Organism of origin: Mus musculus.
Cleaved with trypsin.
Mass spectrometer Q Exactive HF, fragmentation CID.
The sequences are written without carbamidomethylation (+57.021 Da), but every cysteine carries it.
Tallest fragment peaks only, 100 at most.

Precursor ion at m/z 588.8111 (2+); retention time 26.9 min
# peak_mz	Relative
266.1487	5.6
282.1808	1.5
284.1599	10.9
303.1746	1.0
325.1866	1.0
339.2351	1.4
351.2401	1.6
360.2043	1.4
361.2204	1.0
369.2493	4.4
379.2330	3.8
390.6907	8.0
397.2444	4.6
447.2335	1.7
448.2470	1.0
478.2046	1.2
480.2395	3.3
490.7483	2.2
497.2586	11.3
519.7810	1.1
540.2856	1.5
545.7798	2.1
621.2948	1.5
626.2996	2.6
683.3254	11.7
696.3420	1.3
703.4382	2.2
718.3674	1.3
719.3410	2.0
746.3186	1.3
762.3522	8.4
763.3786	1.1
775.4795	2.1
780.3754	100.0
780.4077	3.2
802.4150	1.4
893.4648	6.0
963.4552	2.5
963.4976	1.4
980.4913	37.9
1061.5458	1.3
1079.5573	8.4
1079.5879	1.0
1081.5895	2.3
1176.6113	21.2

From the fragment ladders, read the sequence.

The precursor at m/z 588.8111 with charge 2+ has a neutral mass of 1175.608 Da.

y series, read from the C-terminus, starting from water plus a proton (19.018):
y2 303.1746: +284.1568 = a mass that would fit Q + R
y3 360.2043: +57.0297 = G
y4 497.2586: +137.0543 = H
y5 626.2996: +129.0410 = E
y6 683.3254: +57.0258 = G
y7 780.3754: +97.0500 = P
y8 893.4648: +113.0894 = L/I
y9 980.4913: +87.0265 = S
y10 1079.5573: +99.0660 = V
Spacing between the final y ion and MH+: 97.06 = P

Stepping through the b ions from the N-terminus, beginning from a proton (1.007):
b 284.1599: +283.1526 = a stretch that the mass alone does not identify
b 397.2444: +113.0845 = L/I

Combined: PVSLPGEHG(284.1568 Da). These steps give only the mass of each gap. Mass does not tell L from I, so L stands for either.

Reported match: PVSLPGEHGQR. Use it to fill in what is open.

QR accounts for the 284.1568 gap (calc. 284.160).
The whole peptide comes to 1175.605 Da, against 1175.608 measured.

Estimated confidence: 0.99
Marked peaks:
mz,ion
266.1487,b3-18
284.1599,b3
303.1746,y2
360.2043,y3
369.2493,a4
379.2330,b4-18
390.6907,y7^2
397.2444,b4
447.2335,y8^2
478.2046,internal PGEHG
490.7483,y9^2
497.2586,y4
540.2856,y10^2
626.2996,y5
683.3254,y6
780.3754,y7
893.4648,y8
963.4552,y9-17
980.4913,y9
1061.5458,y10-18
1079.5573,y10
1176.6113,prec